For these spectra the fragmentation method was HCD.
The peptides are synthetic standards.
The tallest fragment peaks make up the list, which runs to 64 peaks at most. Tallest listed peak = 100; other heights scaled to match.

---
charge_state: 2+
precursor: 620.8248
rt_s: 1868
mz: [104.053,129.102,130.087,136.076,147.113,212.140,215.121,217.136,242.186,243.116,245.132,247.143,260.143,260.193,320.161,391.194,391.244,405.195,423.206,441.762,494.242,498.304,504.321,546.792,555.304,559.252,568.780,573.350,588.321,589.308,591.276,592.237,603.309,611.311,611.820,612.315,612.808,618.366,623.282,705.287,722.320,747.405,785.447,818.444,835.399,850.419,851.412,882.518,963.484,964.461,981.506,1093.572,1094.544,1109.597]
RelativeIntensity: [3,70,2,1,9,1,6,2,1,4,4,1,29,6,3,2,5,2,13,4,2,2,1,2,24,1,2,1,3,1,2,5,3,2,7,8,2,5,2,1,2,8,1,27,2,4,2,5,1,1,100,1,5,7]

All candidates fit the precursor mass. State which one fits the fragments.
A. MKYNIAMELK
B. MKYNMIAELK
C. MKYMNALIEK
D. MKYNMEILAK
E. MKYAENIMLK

The answer is E, MKYAENIMLK. b and y ion matches: 9 for A, 11 for B, 9 for C, 9 for D and 15 for E.

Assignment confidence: firm
Fragment annotation: 981.506 -> y8 | 129.102 -> y1-H2O | 260.143 -> b2 | 818.444 -> y7 | 555.304 -> y9^2 | 423.206 -> b3 | 147.113 -> y1 | 747.405 -> y6 | 612.315 -> p-NH3^2 | 611.820 -> p-H2O^2 | 1109.597 -> y9 | 260.193 -> y2 | 618.366 -> y5 | 1094.544 -> b9 | 245.132 -> int IM | 243.116 -> b2-NH3 | 850.419 -> b7 | 104.053 -> imm(M) | 130.087 -> y1-NH3 | 405.195 -> b3-H2O | 494.242 -> b4 | 217.136 -> int IM-CO | 546.792 -> y9-NH3^2 | 623.282 -> b5 | 136.076 -> imm(Y) | 504.321 -> y4 | 242.186 -> y2-H2O